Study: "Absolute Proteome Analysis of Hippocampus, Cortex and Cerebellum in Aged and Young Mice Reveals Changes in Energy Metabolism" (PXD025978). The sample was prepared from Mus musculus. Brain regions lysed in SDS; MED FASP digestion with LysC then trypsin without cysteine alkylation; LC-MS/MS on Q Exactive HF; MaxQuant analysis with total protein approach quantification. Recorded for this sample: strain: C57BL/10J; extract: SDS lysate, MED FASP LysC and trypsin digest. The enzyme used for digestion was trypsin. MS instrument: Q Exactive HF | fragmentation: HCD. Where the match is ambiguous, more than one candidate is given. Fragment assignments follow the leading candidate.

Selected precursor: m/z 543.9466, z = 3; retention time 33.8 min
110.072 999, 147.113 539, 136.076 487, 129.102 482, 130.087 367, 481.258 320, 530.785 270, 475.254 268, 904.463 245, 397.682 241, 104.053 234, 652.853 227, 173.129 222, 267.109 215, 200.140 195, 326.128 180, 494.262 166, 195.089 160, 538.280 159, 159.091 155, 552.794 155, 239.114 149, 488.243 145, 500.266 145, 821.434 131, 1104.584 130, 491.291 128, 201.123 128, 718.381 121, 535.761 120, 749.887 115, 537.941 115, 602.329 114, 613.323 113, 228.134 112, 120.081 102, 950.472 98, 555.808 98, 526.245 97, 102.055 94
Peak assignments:
- 147.113: y1 +K
- 718.381: y6
- 904.463: y7 +W
- 1104.584: y9 +TV
- 552.794: y9^2+
- 602.329: y10^2+ +V
- 652.853: y11^2+ +T
- 481.258: y12^3+ +H
- 749.887: y13^2+ +G
- 500.266: y13^3+
- 326.128: b3 +MGH
- 526.245: b5 +TV
- 129.102: y1-18
- 130.087: y1-17
- 537.941: parent-18^3+
- 173.129: int TV-28
- 195.089: int GH
- 201.123: int TV
- 239.114: int HT
- 102.055: immonium E
- 104.053: immonium M
- 110.072: immonium H
- 159.091: immonium W
- 538.280: parent-18^3+ isotope
ID: MGHTVTVWNRTAEK
Confidence: 99%
Next best: none in contention
Molecular formula: C70H112N22O21S | Calculated monoisotopic mass: 1628.8093 Da | Error: +5.3 ppm | Bond coverage: 8 of 13 | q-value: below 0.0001 | Protein match: Cytokine-like nuclear factor N-PAC (Glyr1, Q922P9) | Protein's organism: Mus musculus | Measured neutral mass: 1628.818 Da | Order not fixed by the main ion series: T6-V7, N9-E13